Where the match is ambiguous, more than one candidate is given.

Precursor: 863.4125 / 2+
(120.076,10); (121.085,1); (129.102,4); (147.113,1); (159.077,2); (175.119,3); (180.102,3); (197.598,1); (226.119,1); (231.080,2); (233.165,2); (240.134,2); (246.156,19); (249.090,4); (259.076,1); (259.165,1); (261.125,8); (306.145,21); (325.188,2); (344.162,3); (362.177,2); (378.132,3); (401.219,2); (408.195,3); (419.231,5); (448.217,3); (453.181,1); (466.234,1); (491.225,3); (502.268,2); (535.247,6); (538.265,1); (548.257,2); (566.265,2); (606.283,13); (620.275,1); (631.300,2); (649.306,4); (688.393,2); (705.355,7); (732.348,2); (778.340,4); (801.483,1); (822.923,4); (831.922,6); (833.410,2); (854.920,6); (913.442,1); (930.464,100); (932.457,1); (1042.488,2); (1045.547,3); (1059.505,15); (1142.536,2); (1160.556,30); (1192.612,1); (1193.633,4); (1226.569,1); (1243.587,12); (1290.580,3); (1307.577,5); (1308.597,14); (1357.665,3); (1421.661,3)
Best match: SAFLM[+15.9949]TEPQVASSDAR
ID confidence: secure, 99%
Other contenders: n/a
Molecular formula: C72H116N20O27S
Precursor mass error: +3.8 ppm
Cleavages seen: 13 of 15
Species: Sordaria macrospora
Measured neutral mass: 1724.810 Da
Order not shown by the fragments: S1-A2, S13-D14
Identified fragments:
ion	m/z
y(9)	930.464
y(11)	1160.556
b(3)	306.145
y(2)	246.156
y(10)	1059.505
y(6)	606.283
y(12)-CH4SO	1243.587
internal-LM[+15.9949]	261.125
y(7)	705.355
y(5)	535.247
b(4)	419.231
internal-M[+15.9949]T	249.090
b(7)-H2O	778.340
b(6)-H2O	649.306
internal-M[+15.9949]TE	378.132
internal-LM[+15.9949]T-H2O	344.162
internal-FLM[+15.9949]	408.195
y(1)	175.119
y(4)	448.217
internal-M[+15.9949]T-H2O	231.080
internal-LM[+15.9949]T	362.177
y(11)-H2O	1142.536
y(10)-NH3	1042.488
b(5)	566.265
b(5)-CH4SO	502.268
b(5)-H2O	548.257
b(2)	159.077
internal-PQV	325.188
b(4)-H2O	401.219
y(8)	833.410
internal-PQ	226.119
y(9)-NH3	913.442

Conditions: Origin (species): Sordaria macrospora. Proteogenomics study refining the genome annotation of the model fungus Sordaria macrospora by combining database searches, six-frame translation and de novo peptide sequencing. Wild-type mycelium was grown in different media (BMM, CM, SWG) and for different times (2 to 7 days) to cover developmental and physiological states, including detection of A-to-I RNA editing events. Sample details: strain: R19027 (wild type); genotype: wild type; genome: PRJNA391581; material: mycelium; time: 7 days; medium: BMM liquid medium; method: trypsin digestion, pH 8. The protease used was trypsin.